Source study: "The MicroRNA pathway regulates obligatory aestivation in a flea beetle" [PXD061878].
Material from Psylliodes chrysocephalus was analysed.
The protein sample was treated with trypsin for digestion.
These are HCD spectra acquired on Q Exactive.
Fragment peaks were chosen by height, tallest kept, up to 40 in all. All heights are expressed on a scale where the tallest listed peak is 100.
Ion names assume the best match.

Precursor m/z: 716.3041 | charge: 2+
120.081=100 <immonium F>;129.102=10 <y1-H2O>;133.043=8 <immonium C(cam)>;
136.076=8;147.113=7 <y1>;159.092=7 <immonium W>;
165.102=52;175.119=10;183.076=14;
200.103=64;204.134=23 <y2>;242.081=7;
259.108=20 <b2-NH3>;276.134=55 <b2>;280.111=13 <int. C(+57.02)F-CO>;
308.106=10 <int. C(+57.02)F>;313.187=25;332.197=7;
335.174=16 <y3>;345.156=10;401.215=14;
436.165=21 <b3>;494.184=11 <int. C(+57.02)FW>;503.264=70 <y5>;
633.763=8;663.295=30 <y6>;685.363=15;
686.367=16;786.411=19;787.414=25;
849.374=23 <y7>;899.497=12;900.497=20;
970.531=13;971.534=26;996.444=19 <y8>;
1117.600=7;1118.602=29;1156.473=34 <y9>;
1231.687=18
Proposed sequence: FQC(+57.02)FWC(+57.02)PAMGK
Chance of being right: 0.99
Alternative assignments: nothing close
Mods: carbamidomethylation on C3 and carbamidomethylation on C6; Calculated mass: 1430.5934 Da; Mass error: +0.2 ppm; Observed mass: 1430.594 Da; Order not fixed by the main ion series: F1-Q2, P7-A8
Probably mixed in: AQLFALTGVQPER, 2+, precursor 715.39. Ions: y1 175.119, b2 200.103, b3 313.187, y3 401.215, y6 685.363, y7 786.411, y8 899.497, y9 970.531, y10 1117.600